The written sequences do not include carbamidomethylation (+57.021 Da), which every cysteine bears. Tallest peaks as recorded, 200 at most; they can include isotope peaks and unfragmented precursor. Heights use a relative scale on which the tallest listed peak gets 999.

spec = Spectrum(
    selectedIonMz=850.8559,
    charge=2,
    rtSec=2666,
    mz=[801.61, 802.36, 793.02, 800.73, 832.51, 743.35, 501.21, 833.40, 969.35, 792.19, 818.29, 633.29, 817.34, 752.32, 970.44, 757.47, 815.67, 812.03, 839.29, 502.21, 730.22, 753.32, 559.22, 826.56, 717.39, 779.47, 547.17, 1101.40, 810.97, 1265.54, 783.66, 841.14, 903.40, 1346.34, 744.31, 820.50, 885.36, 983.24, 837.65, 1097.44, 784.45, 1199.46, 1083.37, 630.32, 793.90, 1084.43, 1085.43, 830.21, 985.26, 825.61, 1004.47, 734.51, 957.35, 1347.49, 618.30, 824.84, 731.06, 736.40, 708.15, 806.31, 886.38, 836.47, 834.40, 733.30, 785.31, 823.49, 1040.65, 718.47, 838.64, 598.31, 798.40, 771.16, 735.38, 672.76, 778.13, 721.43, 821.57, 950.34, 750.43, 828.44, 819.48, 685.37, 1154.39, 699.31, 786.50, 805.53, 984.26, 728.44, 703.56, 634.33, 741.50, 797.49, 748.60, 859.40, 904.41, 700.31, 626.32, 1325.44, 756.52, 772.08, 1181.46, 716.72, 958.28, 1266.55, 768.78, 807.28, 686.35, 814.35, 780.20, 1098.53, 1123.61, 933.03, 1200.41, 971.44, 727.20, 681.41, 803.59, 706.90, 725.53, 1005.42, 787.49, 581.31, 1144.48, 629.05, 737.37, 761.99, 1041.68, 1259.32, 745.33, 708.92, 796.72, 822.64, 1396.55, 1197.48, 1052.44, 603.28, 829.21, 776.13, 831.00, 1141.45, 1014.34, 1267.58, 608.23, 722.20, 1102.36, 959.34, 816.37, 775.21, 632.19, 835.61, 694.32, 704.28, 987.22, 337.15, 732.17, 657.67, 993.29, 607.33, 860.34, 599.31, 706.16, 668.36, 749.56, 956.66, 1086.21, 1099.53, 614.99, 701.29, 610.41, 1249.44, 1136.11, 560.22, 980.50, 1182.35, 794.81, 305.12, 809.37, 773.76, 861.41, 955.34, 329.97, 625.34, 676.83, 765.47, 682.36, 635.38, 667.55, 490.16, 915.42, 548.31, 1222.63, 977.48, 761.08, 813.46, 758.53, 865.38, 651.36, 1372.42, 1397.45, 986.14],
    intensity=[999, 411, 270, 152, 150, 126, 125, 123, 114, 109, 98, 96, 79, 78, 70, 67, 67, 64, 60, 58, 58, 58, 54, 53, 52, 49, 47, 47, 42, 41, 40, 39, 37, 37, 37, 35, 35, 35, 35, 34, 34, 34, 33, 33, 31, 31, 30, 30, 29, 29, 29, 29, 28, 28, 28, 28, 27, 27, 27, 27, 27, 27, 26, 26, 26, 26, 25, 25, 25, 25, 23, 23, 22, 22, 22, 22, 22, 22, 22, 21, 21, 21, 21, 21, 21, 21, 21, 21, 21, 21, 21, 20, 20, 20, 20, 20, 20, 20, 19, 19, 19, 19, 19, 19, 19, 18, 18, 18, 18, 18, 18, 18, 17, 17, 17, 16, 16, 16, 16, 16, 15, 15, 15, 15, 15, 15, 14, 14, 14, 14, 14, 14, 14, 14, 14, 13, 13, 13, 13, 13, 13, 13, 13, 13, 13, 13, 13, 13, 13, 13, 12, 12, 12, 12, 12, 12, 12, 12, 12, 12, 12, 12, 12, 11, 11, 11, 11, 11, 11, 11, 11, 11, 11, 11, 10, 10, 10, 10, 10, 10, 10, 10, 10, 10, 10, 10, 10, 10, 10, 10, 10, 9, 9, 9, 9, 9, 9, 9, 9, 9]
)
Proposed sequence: AAVLSDS(ph)EDDAGNASAK
ID confidence: 0.80
Could also be: AAVLS(ph)DSEDDAGNASAK - 0.15
The doubt is over which residue is modified.
Observed mass: 1699.697 Da
Ions assigned (top candidate): 547.17 is y6, 548.31 is y6 isotope, 618.30 is y7, 733.30 is y8, 801.61 is p-H3PO4 2+, 950.34 is b9-H2O, 985.26 is b10-H3PO4, 986.14 is b10-H3PO4 isotope, 1083.37 is b10, 1154.39 is b11

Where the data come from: The material is from Mus musculus. Global hippocampal phosphoproteome profiling of the 5XFAD familial Alzheimer's disease mouse model versus wild-type mice across three ages (three, six and nine months) with equal numbers of males and females. These runs belong to the nine-month time point. Sample details: material: hippocampus; time: 9 months of age; extract: TiO2-enriched phosphopeptides. Enzymatic digestion was performed using trypsin. Mass spectrometer: LTQ Orbitrap Elite. Fragmentation method: CID. MS2 resolution: low (0.5 m/z tolerance).